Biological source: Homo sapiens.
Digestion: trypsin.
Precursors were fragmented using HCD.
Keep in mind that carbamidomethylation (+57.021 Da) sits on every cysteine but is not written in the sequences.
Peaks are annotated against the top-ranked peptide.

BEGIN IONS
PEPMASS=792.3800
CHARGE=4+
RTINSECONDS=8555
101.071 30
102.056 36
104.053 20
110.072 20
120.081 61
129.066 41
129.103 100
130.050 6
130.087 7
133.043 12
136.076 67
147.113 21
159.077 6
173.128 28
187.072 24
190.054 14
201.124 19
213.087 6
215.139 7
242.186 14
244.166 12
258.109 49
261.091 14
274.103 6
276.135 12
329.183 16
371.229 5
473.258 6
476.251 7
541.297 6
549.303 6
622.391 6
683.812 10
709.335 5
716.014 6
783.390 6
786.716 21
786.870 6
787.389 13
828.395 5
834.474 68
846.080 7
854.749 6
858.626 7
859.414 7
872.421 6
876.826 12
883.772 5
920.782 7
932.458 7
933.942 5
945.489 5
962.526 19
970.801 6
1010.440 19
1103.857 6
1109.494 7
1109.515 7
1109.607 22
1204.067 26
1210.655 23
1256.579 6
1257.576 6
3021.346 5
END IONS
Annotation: y1 (147.113); y5 (622.391); y7 (834.474); y8 (962.526); y9 (1109.607); y10 (1210.655); y20 2+ (1204.067); b2 (129.066); b3 (258.109); y1-H2O (129.103); y1-NH3 (130.087); y8-NH3 2+ (473.258); a2 (101.071); GE-CO internal (159.077); LS-CO internal (173.128); GE internal (187.072); LS internal (201.124); PD internal (213.087); IT internal (215.139); LK internal (242.186); EM internal (261.091); FQ internal (276.135); ELK internal (371.229); PDLSK internal (541.297); imm. E (102.056); imm. M (104.053); imm. F (120.081); imm. C(cam) (133.043); imm. Y (136.076)
Possible identities: {"AGEMELKPFNGEDYTCITFQPDLSKFK as its M+1 isotope": 0.90}
Modified residues: only the fixed ones
Theoretical neutral mass: 3164.4835 Da
Backbone bonds with an ion: 9 of 26
Source protein: DNA topoisomerase 2-alpha (TOP2A, P11388)
Residues the ladder does not order: A1-G2, M4-K7, P8-I17, P21-D22, L23-F26